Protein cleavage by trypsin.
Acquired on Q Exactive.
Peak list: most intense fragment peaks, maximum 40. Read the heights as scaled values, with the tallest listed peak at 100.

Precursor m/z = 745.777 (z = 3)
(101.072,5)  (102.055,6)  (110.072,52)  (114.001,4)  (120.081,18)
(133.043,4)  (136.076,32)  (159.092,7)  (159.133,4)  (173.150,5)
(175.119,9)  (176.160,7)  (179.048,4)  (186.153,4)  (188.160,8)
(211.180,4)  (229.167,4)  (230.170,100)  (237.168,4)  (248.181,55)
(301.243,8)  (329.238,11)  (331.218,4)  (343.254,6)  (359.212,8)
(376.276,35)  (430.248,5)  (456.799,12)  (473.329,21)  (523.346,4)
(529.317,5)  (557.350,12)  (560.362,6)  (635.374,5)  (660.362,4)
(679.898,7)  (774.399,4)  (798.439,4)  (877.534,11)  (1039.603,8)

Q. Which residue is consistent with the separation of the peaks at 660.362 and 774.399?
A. The spacing comes out at 114.037. That corresponds to asparagine (N), residue mass 114.043.

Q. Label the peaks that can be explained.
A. 376.276 y1, 523.346 y2, 877.534 y6, 359.212 b1, 430.248 b2, 529.317 b3, 660.362 b4, 774.399 b5, 679.898 b8²⁺, 331.218 a1, 102.055 E immonium, 120.081 F immonium, 230.170 cleaved tag

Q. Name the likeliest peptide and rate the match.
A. (+229.16)-EAVMNINK(+229.16)PGSLFK(+229.16) - 0.99

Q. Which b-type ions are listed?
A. b1, b2, b3, b4, b5 and b8.

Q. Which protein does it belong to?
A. Vitamin K-dependent protein S (PROS1, P07224), residues 402 to 415.

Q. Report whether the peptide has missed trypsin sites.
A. No, none.